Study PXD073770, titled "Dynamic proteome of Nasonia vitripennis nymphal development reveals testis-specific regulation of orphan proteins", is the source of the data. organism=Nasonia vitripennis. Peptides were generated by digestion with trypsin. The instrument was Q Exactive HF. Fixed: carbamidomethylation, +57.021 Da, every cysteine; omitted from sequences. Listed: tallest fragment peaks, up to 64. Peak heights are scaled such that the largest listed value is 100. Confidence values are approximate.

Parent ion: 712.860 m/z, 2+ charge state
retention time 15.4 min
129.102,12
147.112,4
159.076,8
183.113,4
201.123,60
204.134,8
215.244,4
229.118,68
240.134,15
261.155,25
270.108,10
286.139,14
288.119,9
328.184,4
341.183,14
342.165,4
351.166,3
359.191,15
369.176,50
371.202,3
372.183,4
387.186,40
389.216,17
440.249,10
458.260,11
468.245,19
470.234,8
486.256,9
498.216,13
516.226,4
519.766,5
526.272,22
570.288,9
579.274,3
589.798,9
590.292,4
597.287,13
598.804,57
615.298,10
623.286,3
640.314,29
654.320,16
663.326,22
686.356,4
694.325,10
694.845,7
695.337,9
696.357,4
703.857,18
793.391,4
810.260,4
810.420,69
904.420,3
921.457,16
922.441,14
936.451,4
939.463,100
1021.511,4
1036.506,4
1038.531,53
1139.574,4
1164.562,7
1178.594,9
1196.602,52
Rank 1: VEGTVEVANHQGGK [almost certain, 99%]
Chemical formula: C59H97N19O22
Calculated monoisotopic mass: 1423.7056 Da
Matched intensity: 90%
Bonds covered: 12 of 13
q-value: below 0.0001
Source protein: Apolipophorins (100120378, A0A7M7G5E8)
Position in protein: 1124-1137
Measured neutral mass: 1423.705 Da
Fragment annotation:
129.102 y1-H2O
147.112 y1
159.076 int. GT
201.123 a2
204.134 y2
229.118 b2
261.155 y3
270.108 int. EGT-H2O
286.139 b3
288.119 int. EGT
328.184 int. VEV
359.191 a4
369.176 b4-H2O
371.202 y4-H2O
372.183 y4-NH3
387.186 b4
389.216 y4
458.260 a5
468.245 b5-H2O
470.234 y9++
486.256 b5
519.766 y10++
526.272 y5
570.288 y11++
589.798 y12-H2O++
590.292 y12-NH3++
597.287 b6-H2O
598.804 y12++
615.298 b6
623.286 y6-NH3
640.314 y6
654.320 y13-H2O++
663.326 y13++
694.325 y7-NH3
696.357 b7-H2O
703.857 prec-H2O++
793.391 y8-NH3
810.420 y8
921.457 y9-H2O
922.441 y9-NH3
939.463 y9
1021.511 y10-NH3
1036.506 b10
1038.531 y10
1139.574 y11
1164.562 b11
1178.594 y12-H2O
1196.602 y12